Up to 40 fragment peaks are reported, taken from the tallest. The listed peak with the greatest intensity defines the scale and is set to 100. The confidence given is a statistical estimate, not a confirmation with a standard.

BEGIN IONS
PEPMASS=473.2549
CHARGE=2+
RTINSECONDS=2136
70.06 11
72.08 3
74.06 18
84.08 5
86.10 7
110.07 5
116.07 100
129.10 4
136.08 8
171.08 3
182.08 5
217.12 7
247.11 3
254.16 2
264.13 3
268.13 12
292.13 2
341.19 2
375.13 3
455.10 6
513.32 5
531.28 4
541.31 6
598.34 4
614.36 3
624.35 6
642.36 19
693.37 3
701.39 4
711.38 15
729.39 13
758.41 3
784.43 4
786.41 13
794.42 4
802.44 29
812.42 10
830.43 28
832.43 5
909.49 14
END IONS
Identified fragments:
116.07: y1 +P
217.12: y2 +T
341.19: b3 +SPR
541.31: b5 +SI
642.36: b6 +T
729.39: b7 +S
830.43: b8 +T
624.35: b6-H2O
711.38: b7-H2O
812.42: b8-H2O
614.36: a6
701.39: a7
802.44: a8
254.16: int PR
70.06: Imm-P
74.06: Imm-T
86.10: Imm-L/I
Putative peptide: SPRSITSTP
Assignment confidence: 99%
Theoretical neutral mass: 944.4927 Da | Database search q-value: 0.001 | Taxon: Homo sapiens | Observed mass: 944.495 Da | Stretches of unproven order: S1-R3, S4-I5

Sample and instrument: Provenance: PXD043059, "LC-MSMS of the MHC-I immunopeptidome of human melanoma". Organism of origin: Homo sapiens. The sample: extract: MHC class I immunoprecipitated peptides. No protease was used to prepare these peptides. Note that the instrument was orbitrap.